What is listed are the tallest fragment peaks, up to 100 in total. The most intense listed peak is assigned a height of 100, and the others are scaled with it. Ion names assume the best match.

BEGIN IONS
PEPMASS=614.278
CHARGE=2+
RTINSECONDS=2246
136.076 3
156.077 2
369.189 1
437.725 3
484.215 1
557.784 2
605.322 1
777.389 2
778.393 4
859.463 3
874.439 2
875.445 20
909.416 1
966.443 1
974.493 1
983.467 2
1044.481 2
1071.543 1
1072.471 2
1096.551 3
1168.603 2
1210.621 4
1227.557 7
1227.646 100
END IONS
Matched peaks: 156.08: y1, 909.42: b7, 1072.47: b8, 1044.48: a8, 136.08: immonium Y
First choice: RVMEETYYH 0.85; anything else 0.15
Molecular formula: C54H78N14O17S | Cleavages seen: 2 of 8 | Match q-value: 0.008 | From protein: Protein adenylyltransferase FICD (FICD, Q9BVA6) | Protein positions: 217-225 | Protein's organism: Homo sapiens | Order not fixed by the main ion series: R1-Y7
Further peaks fit a co-eluting peptide: RPDDRSQGAII [z=2] - 369.19: b3, 484.22: b4, 859.46: y8, 974.49: y9, 983.47: b9, 1071.54: y10, 1096.55: b10

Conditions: The sample derives from Homo sapiens. The sample: material: primary tumor tissue (colon); clinical group: gastrointestinal stromal tumor; extract: HLA class I peptides (W6/32 immunoprecipitation). The peptides under study were measured in the absence of a protease digestion step. Data were collected on Orbitrap Ascend.